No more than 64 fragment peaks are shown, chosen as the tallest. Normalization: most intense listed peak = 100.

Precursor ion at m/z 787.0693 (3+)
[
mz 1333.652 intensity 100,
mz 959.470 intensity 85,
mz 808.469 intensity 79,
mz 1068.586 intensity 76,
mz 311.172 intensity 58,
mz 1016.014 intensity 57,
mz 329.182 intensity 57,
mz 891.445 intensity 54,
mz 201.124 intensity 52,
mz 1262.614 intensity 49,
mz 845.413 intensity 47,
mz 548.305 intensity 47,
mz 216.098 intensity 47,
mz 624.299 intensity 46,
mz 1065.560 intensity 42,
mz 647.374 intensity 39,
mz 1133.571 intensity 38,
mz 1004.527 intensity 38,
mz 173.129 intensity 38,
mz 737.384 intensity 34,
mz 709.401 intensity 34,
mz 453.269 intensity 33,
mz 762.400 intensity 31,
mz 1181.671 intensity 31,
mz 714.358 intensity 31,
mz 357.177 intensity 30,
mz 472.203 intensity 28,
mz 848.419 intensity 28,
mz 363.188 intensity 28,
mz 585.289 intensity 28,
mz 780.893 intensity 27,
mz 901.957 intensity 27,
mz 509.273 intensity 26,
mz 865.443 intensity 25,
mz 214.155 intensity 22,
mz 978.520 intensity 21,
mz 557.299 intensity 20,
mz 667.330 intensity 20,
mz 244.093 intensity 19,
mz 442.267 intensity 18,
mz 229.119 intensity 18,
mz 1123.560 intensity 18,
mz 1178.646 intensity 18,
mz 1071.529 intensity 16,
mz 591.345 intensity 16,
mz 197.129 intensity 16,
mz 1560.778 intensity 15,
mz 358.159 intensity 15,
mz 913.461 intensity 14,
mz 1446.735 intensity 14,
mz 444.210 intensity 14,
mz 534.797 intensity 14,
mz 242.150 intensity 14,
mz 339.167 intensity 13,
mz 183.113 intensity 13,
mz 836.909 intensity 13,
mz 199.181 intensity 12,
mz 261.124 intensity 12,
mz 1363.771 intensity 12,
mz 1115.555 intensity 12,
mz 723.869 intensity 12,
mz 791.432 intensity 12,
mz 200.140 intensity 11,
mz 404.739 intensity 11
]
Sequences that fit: {"LSQIDIENIAEEIEDVGKSEK": "almost certain"}
Chemical formula: C100H167N25O40; Precursor mass error: +2.5 ppm; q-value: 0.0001; Source protein: DUF29 family protein (GPY51_09595, A0A6L9JLR7); Residues: 25-45; Protein's organism: Photorhabdus laumondii; Order taken from the database: G17-K18, S19-K21
Annotated peaks: 1333.652 y(12) | 959.470 y(17)(2+) | 311.172 b(3)-18 | 1016.014 y(18)(2+) | 329.182 b(3) | 891.445 y(8) | 201.124 b(2) | 1262.614 y(11) | 845.413 y(15)(2+) | 548.305 y(5) | 216.098 int(SQ) | 647.374 y(6) | 1133.571 y(10) | 1004.527 y(9) | 173.129 a(2) | 762.400 y(7) | 357.177 int(QID) | 472.203 int(DIEN) | 363.188 y(3) | 780.893 y(14)(2+) | 901.957 y(16)(2+) | 214.155 int(QI-28) | 557.299 b(5) | 667.330 y(12)(2+) | 244.093 int(EN) | 442.267 b(4) | 229.119 int(ID) | 1123.560 y(20)(2+) | 1071.529 y(19)-17(2+) | 1560.778 y(14) | 358.159 int(DIE) | 913.461 b(8) | 1446.735 y(13) | 444.210 int(SQID) | 242.150 int(QI) | 183.113 b(2)-18 | 836.909 y(15)-17(2+) | 1115.555 y(10)-18 | 723.869 y(13)(2+)

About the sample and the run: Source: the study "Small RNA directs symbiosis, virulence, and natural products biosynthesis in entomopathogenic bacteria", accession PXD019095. The sample under study is from Photorhabdus laumondii. The peptides result from digestion with trypsin. Instrument | Q Exactive.